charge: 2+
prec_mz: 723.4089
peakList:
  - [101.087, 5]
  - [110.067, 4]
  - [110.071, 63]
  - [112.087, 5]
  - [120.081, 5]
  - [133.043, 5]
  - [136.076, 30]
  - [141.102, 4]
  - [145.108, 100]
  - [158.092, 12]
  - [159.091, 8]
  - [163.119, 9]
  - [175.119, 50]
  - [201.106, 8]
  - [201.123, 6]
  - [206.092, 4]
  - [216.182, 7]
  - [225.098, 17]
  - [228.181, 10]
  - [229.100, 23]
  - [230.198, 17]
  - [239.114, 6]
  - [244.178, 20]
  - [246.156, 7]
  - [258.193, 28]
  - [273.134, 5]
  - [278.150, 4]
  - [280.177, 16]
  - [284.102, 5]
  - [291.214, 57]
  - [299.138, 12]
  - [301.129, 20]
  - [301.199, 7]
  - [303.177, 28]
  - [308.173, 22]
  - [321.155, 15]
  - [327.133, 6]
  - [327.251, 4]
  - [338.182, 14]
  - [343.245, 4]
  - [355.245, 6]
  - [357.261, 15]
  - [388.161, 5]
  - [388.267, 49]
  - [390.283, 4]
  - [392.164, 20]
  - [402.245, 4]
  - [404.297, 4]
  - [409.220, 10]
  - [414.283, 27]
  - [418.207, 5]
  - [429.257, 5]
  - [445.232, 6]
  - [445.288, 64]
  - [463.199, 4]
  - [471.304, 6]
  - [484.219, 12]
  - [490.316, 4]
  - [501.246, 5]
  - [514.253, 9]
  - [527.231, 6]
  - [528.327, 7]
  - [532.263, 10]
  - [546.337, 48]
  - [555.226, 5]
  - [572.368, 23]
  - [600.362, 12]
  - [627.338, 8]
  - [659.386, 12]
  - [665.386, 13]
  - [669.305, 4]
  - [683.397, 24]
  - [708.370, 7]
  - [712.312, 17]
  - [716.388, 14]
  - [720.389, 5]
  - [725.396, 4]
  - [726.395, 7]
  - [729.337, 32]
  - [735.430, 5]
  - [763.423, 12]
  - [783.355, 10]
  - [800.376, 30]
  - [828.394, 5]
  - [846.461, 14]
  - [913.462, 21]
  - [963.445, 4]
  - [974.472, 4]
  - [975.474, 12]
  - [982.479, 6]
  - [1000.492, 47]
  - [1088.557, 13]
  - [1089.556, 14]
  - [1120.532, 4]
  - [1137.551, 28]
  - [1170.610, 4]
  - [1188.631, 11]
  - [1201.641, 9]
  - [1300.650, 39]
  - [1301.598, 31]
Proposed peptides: {"(+144.10)-IVGWYHTGPK(+144.10)": "99%"}
Precursor mass error: -2.6 ppm; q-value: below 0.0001; Species: Mus musculus; Precursor neutral mass: 1444.803 Da
Annotated peaks: 110.071 = Imm-H, 136.076 = Imm-Y, 145.108 = whole tag, 159.091 = Imm-W, 230.198 = a1, 258.193 = b1, 291.214 = y1, 357.261 = b2, 388.267 = y2, 414.283 = b3, 445.288 = y3, 528.327 = y4-H2O, 546.337 = y4, 572.368 = a4, 600.362 = b4, 665.386 = y5-H2O, 683.397 = y5, 735.430 = a5, 763.423 = b5, 846.461 = y6, 1089.556 = y8, 1170.610 = y9-H2O, 1188.631 = y9

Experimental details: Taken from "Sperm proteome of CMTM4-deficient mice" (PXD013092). In terms of species, the sample is from Mus musculus. Enzyme: trypsin. The peptides were measured on Q Exactive.